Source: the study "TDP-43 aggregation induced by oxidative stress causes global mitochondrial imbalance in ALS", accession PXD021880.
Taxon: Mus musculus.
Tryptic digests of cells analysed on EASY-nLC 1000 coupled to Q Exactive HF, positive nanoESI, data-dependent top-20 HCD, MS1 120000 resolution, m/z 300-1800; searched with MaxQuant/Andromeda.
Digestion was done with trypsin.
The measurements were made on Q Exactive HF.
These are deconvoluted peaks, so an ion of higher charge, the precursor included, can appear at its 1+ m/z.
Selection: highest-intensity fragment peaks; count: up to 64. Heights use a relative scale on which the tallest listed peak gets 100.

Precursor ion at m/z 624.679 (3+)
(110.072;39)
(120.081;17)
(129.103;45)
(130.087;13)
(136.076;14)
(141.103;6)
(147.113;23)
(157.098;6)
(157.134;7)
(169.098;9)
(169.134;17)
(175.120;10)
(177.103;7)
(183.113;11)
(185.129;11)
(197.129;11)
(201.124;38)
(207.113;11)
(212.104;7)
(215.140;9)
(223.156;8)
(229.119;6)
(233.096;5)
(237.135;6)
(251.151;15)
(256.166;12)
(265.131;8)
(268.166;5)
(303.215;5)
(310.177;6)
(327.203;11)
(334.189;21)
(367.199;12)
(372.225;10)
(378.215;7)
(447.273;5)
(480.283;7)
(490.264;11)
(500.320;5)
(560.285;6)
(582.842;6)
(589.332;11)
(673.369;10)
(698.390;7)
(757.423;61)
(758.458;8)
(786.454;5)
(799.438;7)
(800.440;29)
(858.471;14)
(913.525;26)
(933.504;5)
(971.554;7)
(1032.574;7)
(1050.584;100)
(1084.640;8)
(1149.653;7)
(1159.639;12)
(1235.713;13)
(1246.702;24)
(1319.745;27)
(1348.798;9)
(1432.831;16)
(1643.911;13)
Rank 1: EVPNYK[Carbamidomethyl]LITPAVVSER (moderate); alternatively [Carbamidomethyl]-EVPNYKLITPAVVSER (very weak)
Localization is not certain.
Observed mass: 1871.015 Da
Fragment matches (first sequence):
136.076 immonium Y
175.120 y(1)
201.124 a(2)
229.119 b(2)
268.166 internal-PAV
490.264 y(4)
560.285 internal-PNYK[Carbamidomethyl]
589.332 y(5)
673.369 internal-PNYK[Carbamidomethyl]L
757.423 y(7)
786.454 internal-PNYK[Carbamidomethyl]LI
858.471 y(8)
971.554 y(9)
1084.640 y(10)
1432.831 y(12)
1643.911 y(14)